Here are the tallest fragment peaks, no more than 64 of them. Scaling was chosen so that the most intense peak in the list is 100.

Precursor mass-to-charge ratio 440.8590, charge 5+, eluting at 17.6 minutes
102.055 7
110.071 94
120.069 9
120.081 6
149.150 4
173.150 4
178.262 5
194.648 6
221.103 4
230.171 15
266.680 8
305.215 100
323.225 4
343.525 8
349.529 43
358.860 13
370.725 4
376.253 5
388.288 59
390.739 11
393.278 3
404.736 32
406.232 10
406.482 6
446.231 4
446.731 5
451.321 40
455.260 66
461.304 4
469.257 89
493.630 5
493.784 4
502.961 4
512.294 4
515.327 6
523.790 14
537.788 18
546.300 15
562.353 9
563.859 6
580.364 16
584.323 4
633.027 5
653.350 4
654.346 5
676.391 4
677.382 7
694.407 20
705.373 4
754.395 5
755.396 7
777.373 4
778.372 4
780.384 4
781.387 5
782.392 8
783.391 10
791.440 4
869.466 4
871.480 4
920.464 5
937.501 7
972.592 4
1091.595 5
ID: (+304.21)-ARFEEHK(+304.21)NEK(+304.21)
Match confidence: 99%
Molecular formula: C79[13C]21H161N21[15N]6O27; Calculated mass: 2199.2582 Da; Cleavages seen: 8 of 9; Protein: NADH dehydrogenase [ubiquinone] 1 beta subcomplex subunit 9 (Ndufb9, Q9CQJ8); Location: 46-55; Species: Mus musculus; Order not shown by the fragments: F3-E4
Annotated peaks:
m/z 102.055: imm E
m/z 110.071: imm H
m/z 120.081: imm F
m/z 266.680: b2^2
m/z 305.215: intact tag
m/z 358.860: b6^3
m/z 376.253: b1
m/z 404.736: b4^2
m/z 451.321: y1
m/z 469.257: b5^2
m/z 502.961: b7^3
m/z 515.327: b2-17
m/z 537.788: b6^2
m/z 562.353: y2-18
m/z 563.859: y4^2
m/z 580.364: y2
m/z 676.391: y3-18
m/z 677.382: y3-17
m/z 694.407: y3
m/z 791.440: b4-17
m/z 937.501: b5

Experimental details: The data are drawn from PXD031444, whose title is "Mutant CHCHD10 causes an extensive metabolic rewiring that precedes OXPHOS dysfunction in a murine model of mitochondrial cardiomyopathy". Species sampled: Mus musculus. Digestion of the proteins employed trypsin. Mass spectrometer: Orbitrap Fusion Lumos. Fragmentation method: HCD.